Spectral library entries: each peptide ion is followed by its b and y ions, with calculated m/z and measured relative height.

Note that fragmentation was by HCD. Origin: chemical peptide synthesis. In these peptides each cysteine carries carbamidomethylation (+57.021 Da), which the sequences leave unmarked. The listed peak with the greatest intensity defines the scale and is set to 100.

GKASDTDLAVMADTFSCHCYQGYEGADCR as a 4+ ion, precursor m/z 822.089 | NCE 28
175.12;20.4 y1
186.12;15.0 b2
257.16;7.8 b3
335.15;100.0 y2
394.69;7.5 b8(2+)
430.21;12.3 b9(2+)
450.18;11.8 y3
459.22;7.0 b5
479.75;8.4 b10(2+)
521.21;9.4 y4
560.27;5.2 b6
578.24;73.8 y5
675.29;23.7 b7
707.28;47.3 y6
758.29;7.3 y12(2+)
788.38;20.6 b8
838.31;5.7 y13(2+)
859.42;89.6 b9
870.34;8.3 y7
881.82;26.7 y14(2+)
927.36;54.6 y8
955.36;20.3 y15(2+)
958.48;82.5 b10
1055.42;18.2 y9
1063.39;32.0 y17(2+)
1089.52;10.5 b11
1098.91;41.1 y18(2+)
1115.96;8.5 b20(2+)
1164.43;34.4 y19(2+)
1208.50;7.7 b22(2+)
1378.52;9.4 y11

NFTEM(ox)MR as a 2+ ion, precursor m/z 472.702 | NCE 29
175.12;11.5 y1
262.12;16.4 b2
291.62;0.4 y4(2+)
306.16;8.3 y2
342.15;2.9 y5(2+)
363.17;3.0 b3
415.68;3.2 y6(2+)
453.19;16.6 y3
582.24;39.6 y4
683.29;100.0 y5
830.35;6.2 y6

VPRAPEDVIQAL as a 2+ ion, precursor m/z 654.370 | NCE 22
132.10;4.3 y1
203.14;15.0 y2
331.20;25.6 y3
353.23;2.3 b3
383.20;2.8 b7(2+)
424.27;2.4 b4
432.73;9.1 b8(2+)
444.28;6.8 y4
489.27;18.9 b9(2+)
553.30;89.8 b10(2+)
588.82;100.0 b11(2+)
604.84;3.4 y11(2+)
650.36;2.8 b6
765.39;8.1 b7
864.46;31.6 b8
884.47;1.2 y8
977.54;60.6 b9
1105.60;22.2 b10
1176.64;2.3 b11

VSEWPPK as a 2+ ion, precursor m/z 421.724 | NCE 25
147.11;3.4 y1
187.11;17.6 b2
244.17;9.8 y2
316.15;2.5 b3
328.67;0.4 y5(2+)
341.22;60.0 y3
372.19;1.5 y6(2+)
502.23;1.7 b4
527.30;22.8 y4
599.28;1.2 b5
656.34;28.4 y5
743.37;100.0 y6

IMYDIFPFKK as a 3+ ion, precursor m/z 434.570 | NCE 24
147.11;5.9 y1
245.13;20.3 b2
260.17;16.6 y4(2+)
275.21;9.3 y2
333.70;4.8 y5(2+)
390.24;5.0 y6(2+)
408.20;1.6 b3
422.28;8.1 y3
447.76;7.5 y7(2+)
519.33;100.0 y4
523.22;31.3 b4
529.29;73.9 y8(2+)
594.81;55.2 y9(2+)
636.31;12.0 b5
666.40;31.5 y5
779.48;22.7 y6
894.51;34.1 y7
1057.57;7.1 y8

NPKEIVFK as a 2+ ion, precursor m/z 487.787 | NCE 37
147.11;67.5 y1
212.10;6.3 b2
294.18;72.6 y2
340.20;7.0 b3
341.20;0.6 b6(2+)
382.24;8.9 y6(2+)
393.25;21.4 y3
430.77;100.0 y7(2+)
469.24;21.6 b4
506.33;14.3 y4
582.32;20.2 b5
635.38;42.4 y5
681.39;10.7 b6
763.47;25.2 y6
828.46;1.3 b7
860.52;19.3 y7

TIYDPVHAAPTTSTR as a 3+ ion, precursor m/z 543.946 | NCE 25
175.12;0.7 y1
215.14;13.4 b2
331.68;1.5 y6(2+)
464.25;0.7 y4
471.24;6.9 y9(2+)
493.23;0.8 b4
569.30;17.6 y11(2+)
626.82;7.6 y12(2+)
662.35;4.8 y6
689.35;0.4 b6
708.35;100.0 y13(2+)
733.38;4.0 y7
764.89;1.5 y14(2+)
804.42;4.1 y8
941.48;2.8 y9
968.48;0.5 b9
1137.60;0.4 y11

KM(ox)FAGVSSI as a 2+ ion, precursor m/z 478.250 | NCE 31
132.10;86.0 y1
219.13;100.0 y2
247.63;0.6 b4(2+)
276.14;14.9 b5(2+)
276.14;14.9 b2
306.17;13.3 y3
325.67;0.8 b6(2+)
369.19;4.1 b7(2+)
412.70;0.6 b8(2+)
494.24;17.3 b4
551.26;58.6 b5
650.33;52.0 b6
737.37;19.4 b7
824.40;14.1 b8

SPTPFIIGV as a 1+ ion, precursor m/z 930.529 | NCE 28
185.09;5.3 b2
286.14;10.7 b3
288.19;3.6 y3
383.19;4.6 b4
401.28;6.0 y4
530.26;40.6 b5
643.34;100.0 b6
645.40;71.4 y6
746.44;8.2 y7
756.43;73.8 b7
813.45;11.9 b8
843.50;2.2 y8

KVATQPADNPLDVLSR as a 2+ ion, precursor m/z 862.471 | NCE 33
175.12;12.0 y1
228.17;4.5 b2
262.15;5.6 y2
299.21;8.6 b3
375.24;6.1 y3
400.26;4.3 b4
474.30;32.5 y4
528.31;15.8 b5
589.33;6.0 y5
598.82;10.1 y11(2+)
799.47;22.0 y7
811.43;6.1 b8
913.51;34.5 y8
925.47;2.9 b9
1028.54;7.6 y9
1099.57;6.7 y10
1196.63;100.0 y11
1250.64;2.7 b12
1324.69;5.3 y12
1425.73;8.5 y13
1496.77;5.3 y14

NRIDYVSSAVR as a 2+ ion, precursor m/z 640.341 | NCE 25
175.12;49.1 y1
271.15;13.4 b2
499.26;100.0 b4
519.29;15.0 y5
583.32;5.0 y10(2+)
618.36;16.1 y6
781.42;91.8 y7
848.43;8.8 b7
896.45;19.5 y8
935.46;5.6 b8
1006.50;18.2 b9
1009.53;37.5 y9
1105.56;40.1 b10

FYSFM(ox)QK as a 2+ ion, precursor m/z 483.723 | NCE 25
147.11;1.4 y1
275.17;2.5 y2
311.14;16.2 b2
328.66;0.4 y5(2+)
398.17;2.3 b3
410.19;3.4 y6(2+)
422.21;4.7 y3
569.28;7.2 y4
656.31;100.0 y5
819.37;21.5 y6

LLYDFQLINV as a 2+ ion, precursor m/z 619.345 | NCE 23
232.13;100.0 y2
780.39;53.8 b6
893.48;77.3 b7
1006.56;52.0 b8